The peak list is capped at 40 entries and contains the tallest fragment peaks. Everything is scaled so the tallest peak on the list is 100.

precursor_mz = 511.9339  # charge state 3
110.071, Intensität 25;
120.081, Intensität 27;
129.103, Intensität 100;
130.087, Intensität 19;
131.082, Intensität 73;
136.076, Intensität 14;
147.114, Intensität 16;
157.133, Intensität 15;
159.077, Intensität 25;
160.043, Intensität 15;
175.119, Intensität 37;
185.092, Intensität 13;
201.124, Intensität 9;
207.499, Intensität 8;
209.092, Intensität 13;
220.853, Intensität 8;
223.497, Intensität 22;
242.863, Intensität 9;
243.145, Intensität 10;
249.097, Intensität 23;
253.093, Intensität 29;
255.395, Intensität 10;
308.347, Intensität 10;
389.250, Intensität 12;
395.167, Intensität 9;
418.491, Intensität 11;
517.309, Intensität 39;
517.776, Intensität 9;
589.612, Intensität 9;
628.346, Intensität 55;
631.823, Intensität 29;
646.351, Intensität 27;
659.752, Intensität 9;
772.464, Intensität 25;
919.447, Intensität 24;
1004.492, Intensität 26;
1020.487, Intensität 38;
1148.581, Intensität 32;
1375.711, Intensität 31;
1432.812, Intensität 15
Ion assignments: 131.082 a2 | 159.077 b2 | 175.119 y1 | 243.145 NK internal | 389.250 y3 | 517.309 y5 | 628.346 y6-H2O | 631.823 y12^2 | 646.351 y6 | 919.447 y9 | 1020.487 y10 | 1148.581 y11 | 1375.711 y13
Best match: SAINKTGTDEGALTR
Estimated confidence: 0.99
PTMs: none; Formula: C62H108N20O25; Mass error: +0.3 ppm; Explained intensity: 46%; Neutral mass: 1532.780 Da; Order not fixed by the main ion series: S1-A2, G7-D9, G11-A12, L13-T14

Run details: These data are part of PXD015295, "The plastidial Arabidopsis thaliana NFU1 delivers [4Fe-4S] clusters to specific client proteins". The sample analysed here came from Arabidopsis thaliana. Sample details: material: seedlings; time: 14 days; extract: anti-GFP co-immunoprecipitate. Peptides were generated by digestion with trypsin. Tandem mass spectra were obtained on Q Exactive. The software merged each recognised isotope cluster into one peak at charge 1.